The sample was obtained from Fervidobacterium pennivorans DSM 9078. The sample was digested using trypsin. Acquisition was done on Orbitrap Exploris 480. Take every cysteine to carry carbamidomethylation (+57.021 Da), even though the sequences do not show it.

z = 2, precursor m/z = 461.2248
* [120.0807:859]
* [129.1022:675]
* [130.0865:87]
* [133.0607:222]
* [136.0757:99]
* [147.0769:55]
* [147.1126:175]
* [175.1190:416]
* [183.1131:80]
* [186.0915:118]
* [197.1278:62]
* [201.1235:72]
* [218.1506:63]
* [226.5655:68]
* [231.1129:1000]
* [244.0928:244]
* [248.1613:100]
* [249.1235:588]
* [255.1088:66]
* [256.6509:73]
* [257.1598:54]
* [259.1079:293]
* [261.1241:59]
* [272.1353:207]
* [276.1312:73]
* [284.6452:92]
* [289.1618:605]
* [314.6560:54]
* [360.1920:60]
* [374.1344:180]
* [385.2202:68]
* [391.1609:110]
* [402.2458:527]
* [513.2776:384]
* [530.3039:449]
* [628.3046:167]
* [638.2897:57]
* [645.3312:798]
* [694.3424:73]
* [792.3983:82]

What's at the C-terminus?
Arginine, written R.

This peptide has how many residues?
It has 7 residues.

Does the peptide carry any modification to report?
No, none.

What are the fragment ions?
m/z 175.1190: y1 +R
m/z 289.1618: y2 +N
m/z 402.2458: y3 +I
m/z 530.3039: y4 +Q
m/z 645.3312: y5 +D
m/z 792.3983: y6 +F
m/z 272.1353: y2-NH3
m/z 385.2202: y3-NH3
m/z 513.2776: y4-NH3
m/z 628.3046: y5-NH3
m/z 314.6560: y5-NH3++
m/z 259.1079: b2-H2O
m/z 374.1344: b3-H2O
m/z 249.1235: a2
m/z 244.0928: internal DQ
m/z 391.1609: internal FDQ
m/z 120.0807: immonium F

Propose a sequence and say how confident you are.
EFDQINR - almost certain, 99%